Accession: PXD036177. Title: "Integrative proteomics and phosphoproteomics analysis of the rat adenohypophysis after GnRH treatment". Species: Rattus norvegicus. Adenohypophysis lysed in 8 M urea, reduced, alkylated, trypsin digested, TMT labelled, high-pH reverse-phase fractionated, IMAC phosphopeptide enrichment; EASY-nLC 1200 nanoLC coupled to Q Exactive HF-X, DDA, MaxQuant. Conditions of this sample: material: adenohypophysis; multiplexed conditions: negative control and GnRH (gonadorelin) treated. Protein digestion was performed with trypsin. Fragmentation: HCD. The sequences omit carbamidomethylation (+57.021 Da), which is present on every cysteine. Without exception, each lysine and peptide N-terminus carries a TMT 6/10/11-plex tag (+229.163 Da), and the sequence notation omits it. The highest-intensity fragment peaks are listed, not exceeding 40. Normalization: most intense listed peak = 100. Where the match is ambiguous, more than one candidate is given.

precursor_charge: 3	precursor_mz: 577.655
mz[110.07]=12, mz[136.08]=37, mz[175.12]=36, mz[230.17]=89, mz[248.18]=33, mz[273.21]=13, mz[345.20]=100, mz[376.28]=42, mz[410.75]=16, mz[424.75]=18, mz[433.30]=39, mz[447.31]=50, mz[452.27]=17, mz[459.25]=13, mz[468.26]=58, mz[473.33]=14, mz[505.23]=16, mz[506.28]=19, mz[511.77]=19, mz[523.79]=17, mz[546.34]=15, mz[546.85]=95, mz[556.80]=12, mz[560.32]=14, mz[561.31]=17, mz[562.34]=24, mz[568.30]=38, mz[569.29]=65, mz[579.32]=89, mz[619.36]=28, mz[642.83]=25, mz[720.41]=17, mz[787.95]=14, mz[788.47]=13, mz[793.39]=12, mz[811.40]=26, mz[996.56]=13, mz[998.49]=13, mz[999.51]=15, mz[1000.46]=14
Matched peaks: 376.28 y1; 447.31 y2; 562.34 y3; 619.36 y4; 720.41 y5; 996.56 y7; 424.75 b5++; 506.28 b6++; 556.80 b7++; 642.83 b9++; 136.08 imm. Y; 230.17 tag ion
Peptide: RGEYIYTGN(deam)AK
Confidence: confident
Mods: deamidation on N9
Calculated mass: 1729.9405 Da
Share of listed intensity explained: 31%
Backbone bonds with an ion: 7 of 10
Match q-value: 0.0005
Protein match: Retinoblastoma-binding protein 5 (Rbbp5, A6IC52)
Position in protein: 162-172
Species: Rattus norvegicus
Order not fixed by the main ion series: R1-Y4